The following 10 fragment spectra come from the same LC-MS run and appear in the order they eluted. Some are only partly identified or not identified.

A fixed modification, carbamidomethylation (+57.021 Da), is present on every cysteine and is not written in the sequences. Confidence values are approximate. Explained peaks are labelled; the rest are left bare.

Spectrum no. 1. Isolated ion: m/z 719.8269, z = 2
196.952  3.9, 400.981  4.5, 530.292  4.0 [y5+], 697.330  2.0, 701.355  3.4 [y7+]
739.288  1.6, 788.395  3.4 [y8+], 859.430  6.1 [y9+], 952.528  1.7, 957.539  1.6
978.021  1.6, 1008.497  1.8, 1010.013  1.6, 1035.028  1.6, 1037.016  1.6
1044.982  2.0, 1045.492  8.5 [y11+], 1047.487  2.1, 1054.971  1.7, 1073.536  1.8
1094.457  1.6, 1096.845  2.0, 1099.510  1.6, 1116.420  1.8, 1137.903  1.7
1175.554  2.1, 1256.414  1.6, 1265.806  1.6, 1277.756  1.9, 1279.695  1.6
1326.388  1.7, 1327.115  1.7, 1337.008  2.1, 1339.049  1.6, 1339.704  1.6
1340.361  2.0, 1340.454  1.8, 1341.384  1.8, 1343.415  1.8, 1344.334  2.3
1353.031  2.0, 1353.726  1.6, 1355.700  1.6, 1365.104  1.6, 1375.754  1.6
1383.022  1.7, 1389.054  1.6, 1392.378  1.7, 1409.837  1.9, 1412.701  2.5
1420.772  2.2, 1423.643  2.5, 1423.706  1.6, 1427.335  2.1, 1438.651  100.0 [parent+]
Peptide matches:
1. YTEGEASGNPTQGK | 90%

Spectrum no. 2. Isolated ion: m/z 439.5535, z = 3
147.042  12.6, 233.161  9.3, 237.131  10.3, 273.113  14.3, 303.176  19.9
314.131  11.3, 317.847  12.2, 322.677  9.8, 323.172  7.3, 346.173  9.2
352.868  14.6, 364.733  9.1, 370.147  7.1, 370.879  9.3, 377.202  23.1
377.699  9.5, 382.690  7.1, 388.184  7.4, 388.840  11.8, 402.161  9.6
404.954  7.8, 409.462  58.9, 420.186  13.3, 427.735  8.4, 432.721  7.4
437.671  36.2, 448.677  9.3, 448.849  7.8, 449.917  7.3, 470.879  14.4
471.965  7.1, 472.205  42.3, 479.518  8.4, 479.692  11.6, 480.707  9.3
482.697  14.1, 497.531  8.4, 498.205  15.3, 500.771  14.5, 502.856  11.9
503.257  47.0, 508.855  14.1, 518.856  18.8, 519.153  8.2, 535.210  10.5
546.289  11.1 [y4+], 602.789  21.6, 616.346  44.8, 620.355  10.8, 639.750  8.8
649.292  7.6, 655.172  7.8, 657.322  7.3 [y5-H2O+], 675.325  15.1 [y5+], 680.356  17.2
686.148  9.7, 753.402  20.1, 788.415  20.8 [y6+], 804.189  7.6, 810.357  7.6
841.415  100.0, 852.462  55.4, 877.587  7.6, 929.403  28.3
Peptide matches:
1. LYDHLEIEER | 90%

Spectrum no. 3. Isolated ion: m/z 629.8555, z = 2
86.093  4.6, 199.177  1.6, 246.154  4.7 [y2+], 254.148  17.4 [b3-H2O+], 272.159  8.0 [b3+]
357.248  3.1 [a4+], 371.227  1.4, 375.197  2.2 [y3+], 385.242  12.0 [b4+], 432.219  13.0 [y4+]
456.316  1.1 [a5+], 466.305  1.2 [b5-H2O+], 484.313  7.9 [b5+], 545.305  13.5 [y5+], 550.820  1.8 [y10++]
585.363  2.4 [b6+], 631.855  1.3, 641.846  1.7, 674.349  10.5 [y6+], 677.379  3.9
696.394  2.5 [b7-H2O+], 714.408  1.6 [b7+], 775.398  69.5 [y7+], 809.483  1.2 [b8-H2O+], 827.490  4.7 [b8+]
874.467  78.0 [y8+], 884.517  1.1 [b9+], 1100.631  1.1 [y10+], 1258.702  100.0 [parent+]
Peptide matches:
1. GTIIVTELGEAR | 99%

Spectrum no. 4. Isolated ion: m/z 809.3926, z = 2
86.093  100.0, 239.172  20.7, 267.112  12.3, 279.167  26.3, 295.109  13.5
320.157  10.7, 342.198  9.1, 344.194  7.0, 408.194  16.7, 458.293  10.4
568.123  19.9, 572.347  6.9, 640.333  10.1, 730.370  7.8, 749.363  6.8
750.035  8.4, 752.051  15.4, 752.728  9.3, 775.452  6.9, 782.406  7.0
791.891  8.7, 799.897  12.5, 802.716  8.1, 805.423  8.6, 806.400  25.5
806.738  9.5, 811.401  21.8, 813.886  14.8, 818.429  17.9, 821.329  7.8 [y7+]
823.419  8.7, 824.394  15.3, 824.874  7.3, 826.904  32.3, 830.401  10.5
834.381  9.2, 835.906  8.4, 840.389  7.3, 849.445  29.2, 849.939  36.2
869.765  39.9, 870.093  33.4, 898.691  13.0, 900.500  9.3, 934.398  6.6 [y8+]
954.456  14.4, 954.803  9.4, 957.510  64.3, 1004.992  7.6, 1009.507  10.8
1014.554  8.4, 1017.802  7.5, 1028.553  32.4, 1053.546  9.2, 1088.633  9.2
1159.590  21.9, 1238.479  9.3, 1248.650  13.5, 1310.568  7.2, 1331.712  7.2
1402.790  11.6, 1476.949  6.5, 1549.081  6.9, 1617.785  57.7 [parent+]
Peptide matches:
1. AVVVDSLIEDADEDK | 60%

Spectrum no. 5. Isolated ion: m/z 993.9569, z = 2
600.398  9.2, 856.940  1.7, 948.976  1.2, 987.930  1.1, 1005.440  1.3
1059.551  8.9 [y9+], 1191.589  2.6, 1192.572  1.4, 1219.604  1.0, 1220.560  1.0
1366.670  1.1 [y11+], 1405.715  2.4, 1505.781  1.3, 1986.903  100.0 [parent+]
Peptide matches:
1. NTFEEFCPPGEIYLDR | 60%

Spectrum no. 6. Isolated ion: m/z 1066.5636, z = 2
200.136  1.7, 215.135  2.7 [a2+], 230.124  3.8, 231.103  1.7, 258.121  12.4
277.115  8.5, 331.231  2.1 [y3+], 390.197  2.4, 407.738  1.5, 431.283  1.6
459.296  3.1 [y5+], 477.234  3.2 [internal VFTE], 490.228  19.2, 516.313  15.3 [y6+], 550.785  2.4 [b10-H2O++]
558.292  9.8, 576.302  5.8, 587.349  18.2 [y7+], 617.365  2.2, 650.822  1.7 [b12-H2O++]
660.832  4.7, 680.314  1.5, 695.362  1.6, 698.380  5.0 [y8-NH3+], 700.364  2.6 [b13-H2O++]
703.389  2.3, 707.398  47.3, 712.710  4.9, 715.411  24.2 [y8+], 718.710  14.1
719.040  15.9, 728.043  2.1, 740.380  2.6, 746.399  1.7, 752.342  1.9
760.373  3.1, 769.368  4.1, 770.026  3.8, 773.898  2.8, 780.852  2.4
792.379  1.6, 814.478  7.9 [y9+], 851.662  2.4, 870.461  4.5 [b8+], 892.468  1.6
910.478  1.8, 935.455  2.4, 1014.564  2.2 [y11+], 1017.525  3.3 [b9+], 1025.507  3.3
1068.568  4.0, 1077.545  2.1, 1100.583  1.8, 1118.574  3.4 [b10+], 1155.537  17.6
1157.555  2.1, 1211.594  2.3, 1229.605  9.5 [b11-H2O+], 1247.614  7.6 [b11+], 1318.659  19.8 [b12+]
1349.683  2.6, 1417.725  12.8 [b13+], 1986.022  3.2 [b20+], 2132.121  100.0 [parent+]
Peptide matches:
1. ELGIKDDVFTEAVQAGGAALK | 99%

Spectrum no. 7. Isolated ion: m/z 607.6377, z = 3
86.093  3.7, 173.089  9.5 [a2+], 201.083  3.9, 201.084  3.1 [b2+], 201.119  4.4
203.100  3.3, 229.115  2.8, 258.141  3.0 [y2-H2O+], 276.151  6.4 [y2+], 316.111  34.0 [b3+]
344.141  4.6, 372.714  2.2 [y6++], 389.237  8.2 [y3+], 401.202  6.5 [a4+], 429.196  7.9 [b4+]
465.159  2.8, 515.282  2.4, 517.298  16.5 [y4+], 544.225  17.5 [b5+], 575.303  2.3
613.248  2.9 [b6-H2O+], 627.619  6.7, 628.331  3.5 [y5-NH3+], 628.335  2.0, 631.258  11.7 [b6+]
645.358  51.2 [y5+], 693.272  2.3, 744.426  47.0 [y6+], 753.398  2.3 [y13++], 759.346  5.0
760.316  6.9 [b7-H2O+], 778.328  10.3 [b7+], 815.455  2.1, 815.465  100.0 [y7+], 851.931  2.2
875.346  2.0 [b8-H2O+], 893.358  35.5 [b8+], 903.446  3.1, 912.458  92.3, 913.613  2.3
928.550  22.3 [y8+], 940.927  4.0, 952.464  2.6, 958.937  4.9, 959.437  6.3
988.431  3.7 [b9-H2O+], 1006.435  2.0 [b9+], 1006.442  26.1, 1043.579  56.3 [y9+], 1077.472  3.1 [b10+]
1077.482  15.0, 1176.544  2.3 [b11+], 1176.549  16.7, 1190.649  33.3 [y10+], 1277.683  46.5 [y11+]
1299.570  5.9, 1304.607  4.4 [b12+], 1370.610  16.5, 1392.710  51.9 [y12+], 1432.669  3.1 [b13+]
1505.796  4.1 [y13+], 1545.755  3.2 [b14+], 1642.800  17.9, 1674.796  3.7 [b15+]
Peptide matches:
1. AEDLDSFDIAVQQLEK | 99%

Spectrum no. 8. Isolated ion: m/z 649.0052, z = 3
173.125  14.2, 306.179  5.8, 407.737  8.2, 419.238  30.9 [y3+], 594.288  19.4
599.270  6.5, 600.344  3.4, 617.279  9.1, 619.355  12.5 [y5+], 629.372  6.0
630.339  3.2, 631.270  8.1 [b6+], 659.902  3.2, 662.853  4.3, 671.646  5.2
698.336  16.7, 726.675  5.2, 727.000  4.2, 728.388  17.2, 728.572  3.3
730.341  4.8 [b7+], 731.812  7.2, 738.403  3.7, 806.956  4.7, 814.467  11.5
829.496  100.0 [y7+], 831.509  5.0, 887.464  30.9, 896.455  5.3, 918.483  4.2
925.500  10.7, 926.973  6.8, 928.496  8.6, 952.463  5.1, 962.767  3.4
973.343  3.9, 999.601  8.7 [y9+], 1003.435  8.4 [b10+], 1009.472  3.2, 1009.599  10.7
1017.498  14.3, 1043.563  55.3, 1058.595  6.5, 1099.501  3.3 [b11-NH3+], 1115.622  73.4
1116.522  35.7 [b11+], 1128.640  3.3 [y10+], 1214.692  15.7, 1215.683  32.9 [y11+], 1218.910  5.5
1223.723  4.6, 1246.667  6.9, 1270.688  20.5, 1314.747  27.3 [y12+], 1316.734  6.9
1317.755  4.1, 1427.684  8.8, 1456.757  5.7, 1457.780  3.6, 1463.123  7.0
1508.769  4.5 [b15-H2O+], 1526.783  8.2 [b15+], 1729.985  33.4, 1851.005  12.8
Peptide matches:
1. DTNSNVVSEGIPISIPFR | 90%

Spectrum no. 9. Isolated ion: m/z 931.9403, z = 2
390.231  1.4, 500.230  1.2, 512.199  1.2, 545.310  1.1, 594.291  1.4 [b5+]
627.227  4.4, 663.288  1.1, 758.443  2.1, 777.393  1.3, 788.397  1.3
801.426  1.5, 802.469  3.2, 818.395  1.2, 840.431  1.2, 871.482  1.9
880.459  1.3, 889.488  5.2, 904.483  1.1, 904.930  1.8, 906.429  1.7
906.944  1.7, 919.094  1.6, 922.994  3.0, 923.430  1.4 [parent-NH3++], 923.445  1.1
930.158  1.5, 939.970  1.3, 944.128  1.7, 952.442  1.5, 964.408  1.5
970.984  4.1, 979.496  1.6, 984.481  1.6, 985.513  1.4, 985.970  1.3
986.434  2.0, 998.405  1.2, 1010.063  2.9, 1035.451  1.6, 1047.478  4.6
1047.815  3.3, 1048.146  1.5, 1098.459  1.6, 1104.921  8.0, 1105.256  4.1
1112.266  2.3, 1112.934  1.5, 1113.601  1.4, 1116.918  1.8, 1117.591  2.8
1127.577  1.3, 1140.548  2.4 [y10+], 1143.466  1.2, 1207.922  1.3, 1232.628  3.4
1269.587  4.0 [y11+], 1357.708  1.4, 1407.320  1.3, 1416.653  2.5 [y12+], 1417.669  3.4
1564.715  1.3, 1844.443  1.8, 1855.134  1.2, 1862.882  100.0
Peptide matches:
1. EVAFFETAESLFTDEK | 60%

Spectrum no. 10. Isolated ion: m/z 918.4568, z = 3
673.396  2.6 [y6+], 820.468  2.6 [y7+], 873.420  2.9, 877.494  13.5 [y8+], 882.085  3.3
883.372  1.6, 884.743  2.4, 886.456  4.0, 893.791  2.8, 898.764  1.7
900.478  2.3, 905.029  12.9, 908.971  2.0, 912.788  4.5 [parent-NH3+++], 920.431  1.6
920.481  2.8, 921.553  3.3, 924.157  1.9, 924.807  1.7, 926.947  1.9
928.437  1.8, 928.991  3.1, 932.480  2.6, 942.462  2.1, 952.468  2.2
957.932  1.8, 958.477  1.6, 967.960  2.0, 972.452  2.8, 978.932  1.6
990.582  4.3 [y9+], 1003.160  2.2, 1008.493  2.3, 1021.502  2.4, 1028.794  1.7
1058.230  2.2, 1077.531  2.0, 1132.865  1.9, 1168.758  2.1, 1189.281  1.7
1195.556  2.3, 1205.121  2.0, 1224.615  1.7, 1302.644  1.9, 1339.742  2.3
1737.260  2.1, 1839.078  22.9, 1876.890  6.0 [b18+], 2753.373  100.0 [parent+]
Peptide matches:
1. GSAIIDTEGDIDEVNSFIGFALVNTR | 60%

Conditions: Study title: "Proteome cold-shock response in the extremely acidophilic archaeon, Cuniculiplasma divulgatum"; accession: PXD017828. The sample originates from Cuniculiplasma divulgatum. The protein sample was treated with trypsin for digestion.